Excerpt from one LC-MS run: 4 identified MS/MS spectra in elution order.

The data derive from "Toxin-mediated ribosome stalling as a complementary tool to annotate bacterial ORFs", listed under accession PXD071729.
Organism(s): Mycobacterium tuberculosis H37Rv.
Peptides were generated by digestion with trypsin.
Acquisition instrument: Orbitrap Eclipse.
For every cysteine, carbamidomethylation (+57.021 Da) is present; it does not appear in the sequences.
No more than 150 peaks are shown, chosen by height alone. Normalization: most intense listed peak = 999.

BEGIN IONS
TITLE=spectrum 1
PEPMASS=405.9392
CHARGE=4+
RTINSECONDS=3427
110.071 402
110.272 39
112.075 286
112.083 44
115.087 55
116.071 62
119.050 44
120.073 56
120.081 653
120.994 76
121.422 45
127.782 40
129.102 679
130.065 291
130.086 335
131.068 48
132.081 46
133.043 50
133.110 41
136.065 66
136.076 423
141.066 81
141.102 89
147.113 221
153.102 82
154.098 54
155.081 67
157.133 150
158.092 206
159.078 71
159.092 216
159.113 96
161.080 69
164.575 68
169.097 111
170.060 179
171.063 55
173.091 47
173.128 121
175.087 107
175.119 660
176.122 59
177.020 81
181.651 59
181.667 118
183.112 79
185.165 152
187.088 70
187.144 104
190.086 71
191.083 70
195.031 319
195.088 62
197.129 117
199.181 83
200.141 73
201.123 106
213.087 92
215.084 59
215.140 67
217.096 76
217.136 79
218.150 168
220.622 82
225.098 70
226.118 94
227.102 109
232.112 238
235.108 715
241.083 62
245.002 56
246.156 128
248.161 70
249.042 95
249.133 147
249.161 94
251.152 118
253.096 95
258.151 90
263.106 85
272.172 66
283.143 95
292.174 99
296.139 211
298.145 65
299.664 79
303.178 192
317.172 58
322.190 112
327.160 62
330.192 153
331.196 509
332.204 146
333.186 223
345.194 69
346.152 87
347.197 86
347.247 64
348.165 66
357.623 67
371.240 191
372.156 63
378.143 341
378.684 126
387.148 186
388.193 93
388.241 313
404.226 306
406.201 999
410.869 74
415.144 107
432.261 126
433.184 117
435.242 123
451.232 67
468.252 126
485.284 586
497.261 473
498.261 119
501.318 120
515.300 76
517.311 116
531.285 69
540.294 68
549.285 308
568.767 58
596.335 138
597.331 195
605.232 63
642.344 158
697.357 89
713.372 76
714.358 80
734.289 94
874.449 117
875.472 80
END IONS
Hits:
  EPHSWDLCVGHAGR, probability 0.99
Formula: C69H101N23O21S
Stretches of unproven order: E1-P2, H3-L7, A12-G13
Fragment matches:
110.071 imm. H
133.043 imm. C(cam)
158.092 y1-NH3+
159.092 imm. W
175.119 y1+
176.122 y1+ isotope
217.096 b4-H2O++
220.622 y4++
227.102 b2+
249.133 y5++
303.178 y3+
346.152 b3-H2O+
378.684 y7++
433.184 b4-H2O+
497.261 y5+
498.261 y5+ isotope
596.335 y6+
734.289 b6-H2O+

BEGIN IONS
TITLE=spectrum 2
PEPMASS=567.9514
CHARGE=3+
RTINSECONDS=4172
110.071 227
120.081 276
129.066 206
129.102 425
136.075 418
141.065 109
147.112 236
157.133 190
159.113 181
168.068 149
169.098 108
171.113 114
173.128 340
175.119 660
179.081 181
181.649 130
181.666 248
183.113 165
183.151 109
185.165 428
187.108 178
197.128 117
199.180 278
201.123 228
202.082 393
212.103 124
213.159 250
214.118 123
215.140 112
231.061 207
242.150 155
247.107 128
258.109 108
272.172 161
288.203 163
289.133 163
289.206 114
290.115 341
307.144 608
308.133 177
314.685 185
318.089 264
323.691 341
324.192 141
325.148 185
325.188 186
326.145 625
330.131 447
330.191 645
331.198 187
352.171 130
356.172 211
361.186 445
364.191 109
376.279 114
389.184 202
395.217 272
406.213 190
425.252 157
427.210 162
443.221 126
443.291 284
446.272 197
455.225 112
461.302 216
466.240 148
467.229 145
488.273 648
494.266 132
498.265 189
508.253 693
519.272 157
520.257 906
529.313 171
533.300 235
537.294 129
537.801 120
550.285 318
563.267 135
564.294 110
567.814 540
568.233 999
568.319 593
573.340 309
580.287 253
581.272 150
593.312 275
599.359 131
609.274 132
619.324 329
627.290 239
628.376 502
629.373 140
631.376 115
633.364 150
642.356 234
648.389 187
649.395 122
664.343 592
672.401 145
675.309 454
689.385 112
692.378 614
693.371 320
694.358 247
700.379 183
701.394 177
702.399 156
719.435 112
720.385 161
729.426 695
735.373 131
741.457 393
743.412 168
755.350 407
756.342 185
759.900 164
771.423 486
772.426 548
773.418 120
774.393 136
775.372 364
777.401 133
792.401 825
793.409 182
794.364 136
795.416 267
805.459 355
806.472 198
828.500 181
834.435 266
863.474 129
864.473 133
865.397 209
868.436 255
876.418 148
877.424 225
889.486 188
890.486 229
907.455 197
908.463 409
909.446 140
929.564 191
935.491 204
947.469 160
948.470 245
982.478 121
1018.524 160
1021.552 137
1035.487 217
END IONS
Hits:
  GAEAFHAALNTVNVCK, probability 0.99
Formula: C73H116N22O23S
Stretches of unproven order: G1-A2, A4-A7
Fragment matches:
110.071 imm. H
120.081 imm. F
129.066 b2+
129.102 y1-H2O+
147.112 y1+
258.109 b3+
289.133 y2-H2O+
290.115 y2-NH3+
307.144 y2+
352.171 y6-NH3++
389.184 y3-NH3+
406.213 y3+
520.257 y4+
619.324 y5+
720.385 y6+
755.350 b8+
868.436 b9+
982.478 b10+
1018.524 y9+

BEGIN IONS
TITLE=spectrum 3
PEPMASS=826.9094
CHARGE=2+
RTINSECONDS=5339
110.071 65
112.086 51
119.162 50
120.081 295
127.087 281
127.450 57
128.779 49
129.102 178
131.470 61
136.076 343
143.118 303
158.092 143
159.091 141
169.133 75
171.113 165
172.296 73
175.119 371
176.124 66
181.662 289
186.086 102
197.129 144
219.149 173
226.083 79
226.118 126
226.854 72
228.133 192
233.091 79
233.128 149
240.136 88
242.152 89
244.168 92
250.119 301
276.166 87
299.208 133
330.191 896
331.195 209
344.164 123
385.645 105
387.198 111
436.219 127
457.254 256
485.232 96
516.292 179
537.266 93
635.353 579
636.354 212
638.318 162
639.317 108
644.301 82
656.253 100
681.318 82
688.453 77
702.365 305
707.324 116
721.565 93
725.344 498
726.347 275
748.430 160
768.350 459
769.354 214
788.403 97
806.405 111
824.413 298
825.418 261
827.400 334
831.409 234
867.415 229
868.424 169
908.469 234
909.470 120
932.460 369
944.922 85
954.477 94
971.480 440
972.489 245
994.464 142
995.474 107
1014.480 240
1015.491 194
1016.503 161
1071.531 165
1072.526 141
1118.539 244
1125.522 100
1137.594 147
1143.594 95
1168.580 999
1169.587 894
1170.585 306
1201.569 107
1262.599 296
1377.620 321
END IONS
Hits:
  GLANEPYCLPYTVR, probability 0.99
Formula: C74H113N19O22S
Stretches of unproven order: G1-L2, N4-E5, P10-V13
Fragment matches:
112.086 imm. R-NH3
136.076 imm. Y
143.118 a2+
158.092 y1-NH3+
171.113 b2+
175.119 y1+
176.124 y1+ isotope
242.152 b3+
485.232 b5+
635.353 y5+
636.354 y5+ isotope
748.430 y6+
908.469 y7+
909.470 y7+ isotope
1071.531 y8+
1072.526 y8+ isotope
1168.580 y9+
1169.587 y9+ isotope
1170.585 y9+ 2nd isotope
Probably co-isolated: NYDGSWTEWGNAVR/2 at m/z 827.87, with y5+ 516.292, y6+ 702.365, y7+ 831.409, y8+ 932.460, y9+ 1118.539, y11+ 1262.599, y12+ 1377.620

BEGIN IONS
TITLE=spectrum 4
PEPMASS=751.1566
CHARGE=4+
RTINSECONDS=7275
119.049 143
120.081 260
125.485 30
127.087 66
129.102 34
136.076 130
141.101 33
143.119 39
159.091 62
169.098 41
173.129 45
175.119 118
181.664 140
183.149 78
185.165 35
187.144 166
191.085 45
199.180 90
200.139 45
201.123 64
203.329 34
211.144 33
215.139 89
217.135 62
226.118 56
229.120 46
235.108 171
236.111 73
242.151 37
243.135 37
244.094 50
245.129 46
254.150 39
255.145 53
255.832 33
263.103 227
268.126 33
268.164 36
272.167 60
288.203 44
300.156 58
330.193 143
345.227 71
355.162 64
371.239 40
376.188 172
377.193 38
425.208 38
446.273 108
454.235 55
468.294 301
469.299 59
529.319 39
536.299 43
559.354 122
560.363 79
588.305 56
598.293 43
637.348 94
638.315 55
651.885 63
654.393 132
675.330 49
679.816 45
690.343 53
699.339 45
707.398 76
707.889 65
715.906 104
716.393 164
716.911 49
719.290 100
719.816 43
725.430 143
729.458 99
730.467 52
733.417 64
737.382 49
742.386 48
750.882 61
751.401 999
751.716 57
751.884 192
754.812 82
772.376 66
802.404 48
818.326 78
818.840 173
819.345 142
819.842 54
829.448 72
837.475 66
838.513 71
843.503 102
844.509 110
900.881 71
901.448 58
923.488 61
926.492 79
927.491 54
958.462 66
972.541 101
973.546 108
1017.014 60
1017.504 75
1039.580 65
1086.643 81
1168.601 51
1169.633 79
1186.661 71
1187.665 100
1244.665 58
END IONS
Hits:
  VMLRPEAELEGATPDGVLDGILASVPVPR, probability 0.90
Formula: C132H221N35O42S
Stretches of unproven order: V1-E8, L9-E10, G11-I21, S24-V25
Fragment matches:
175.119 y1+
255.145 y2-NH3+
272.167 y2+
371.239 y3+
468.294 y4+
469.299 y4+ isotope
654.393 y6+
690.343 b13-H2O++
725.430 y7+
838.513 y8+
926.492 b8+
927.491 b8+ isotope
1017.014 b20-H2O++
1168.601 b10+